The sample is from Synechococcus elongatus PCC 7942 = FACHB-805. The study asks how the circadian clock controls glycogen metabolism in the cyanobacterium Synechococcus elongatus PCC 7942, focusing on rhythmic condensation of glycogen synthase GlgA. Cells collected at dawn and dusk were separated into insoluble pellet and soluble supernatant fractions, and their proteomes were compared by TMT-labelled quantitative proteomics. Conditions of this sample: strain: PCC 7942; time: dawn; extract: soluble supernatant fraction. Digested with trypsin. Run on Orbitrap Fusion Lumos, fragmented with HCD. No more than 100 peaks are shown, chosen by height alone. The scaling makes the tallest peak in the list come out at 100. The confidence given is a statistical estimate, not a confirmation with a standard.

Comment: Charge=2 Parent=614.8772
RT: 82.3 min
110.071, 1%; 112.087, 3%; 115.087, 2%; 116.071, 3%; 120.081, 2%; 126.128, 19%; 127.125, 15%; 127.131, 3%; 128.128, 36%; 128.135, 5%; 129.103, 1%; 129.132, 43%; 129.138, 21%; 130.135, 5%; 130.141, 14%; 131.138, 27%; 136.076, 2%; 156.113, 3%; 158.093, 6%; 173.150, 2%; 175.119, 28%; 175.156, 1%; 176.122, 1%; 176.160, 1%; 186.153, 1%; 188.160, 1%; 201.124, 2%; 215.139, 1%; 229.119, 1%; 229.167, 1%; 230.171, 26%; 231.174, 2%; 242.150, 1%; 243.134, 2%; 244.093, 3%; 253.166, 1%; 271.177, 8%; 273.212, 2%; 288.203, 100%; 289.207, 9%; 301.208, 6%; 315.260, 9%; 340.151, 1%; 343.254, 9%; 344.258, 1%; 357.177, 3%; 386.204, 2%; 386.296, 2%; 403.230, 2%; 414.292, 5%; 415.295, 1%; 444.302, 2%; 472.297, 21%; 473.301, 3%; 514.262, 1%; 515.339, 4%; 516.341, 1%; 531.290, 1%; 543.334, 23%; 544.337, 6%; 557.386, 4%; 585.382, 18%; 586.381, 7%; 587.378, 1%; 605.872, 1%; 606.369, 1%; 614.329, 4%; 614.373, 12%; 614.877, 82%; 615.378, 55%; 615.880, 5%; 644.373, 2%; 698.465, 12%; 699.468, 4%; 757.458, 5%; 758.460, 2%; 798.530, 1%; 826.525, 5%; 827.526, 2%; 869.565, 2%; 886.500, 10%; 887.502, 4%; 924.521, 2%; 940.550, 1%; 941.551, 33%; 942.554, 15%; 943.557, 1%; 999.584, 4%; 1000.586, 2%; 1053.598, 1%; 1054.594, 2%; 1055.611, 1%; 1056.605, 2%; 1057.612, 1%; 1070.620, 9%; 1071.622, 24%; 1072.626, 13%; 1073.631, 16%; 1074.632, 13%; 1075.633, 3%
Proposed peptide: (+229.16)-IEILQDLR - very strong
Mods: a TMT 6/10/11-plex tag on the N-terminus; Formula: C52[13C]4H98N13[15N]O16; Calculated monoisotopic mass: 1227.7390 Da; Intensity explained: 79%; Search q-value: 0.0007; Source protein: UvrABC system protein B (uvrB, Q31QS4); Location: 484-491; Protein's organism: Synechococcus elongatus; Order not shown by the fragments: none
Fragment ions: imm. R-NH3 at 112.087, reporter at 126.128, reporter at 127.125, reporter at 127.131, reporter at 128.128, reporter at 128.135, reporter at 129.132, reporter at 129.138, reporter at 130.135, reporter at 130.141, reporter at 131.138, y1-NH3 at 158.093, y1 at 175.119, y1+i at 176.122, internal DL-CO at 201.124, internal EI-CO at 215.139, internal DL at 229.119, whole tag at 230.171, whole tag+i at 231.174, internal LQ at 242.150, internal EI at 243.134, internal QD at 244.093, y2-NH3 at 271.177, y2 at 288.203, y2+i at 289.207, a1 at 315.260, b1 at 343.254, b1+i at 344.258, internal LQD at 357.177, y3-NH3 at 386.204, y3 at 403.230, a2 at 444.302, b2 at 472.297, b2+i at 473.301, y4-NH3 at 514.262, y4 at 531.290, a3 at 557.386, b3 at 585.382, b3+i at 586.381, b3+2i at 587.378, p-H2O(2+) at 605.872, p-H2O(2+)+i at 606.369, p(2+) at 614.877, p(2+)+i at 615.378, p(2+)+2i at 615.880, y5 at 644.373, b4 at 698.465, b4+i at 699.468, y6 at 757.458, y6+i at 758.460, a5 at 798.530, b5 at 826.525, b5+i at 827.526, y7 at 886.500, y7+i at 887.502, b6-NH3 at 924.521, b6 at 941.551, b6+i at 942.554, b6+2i at 943.557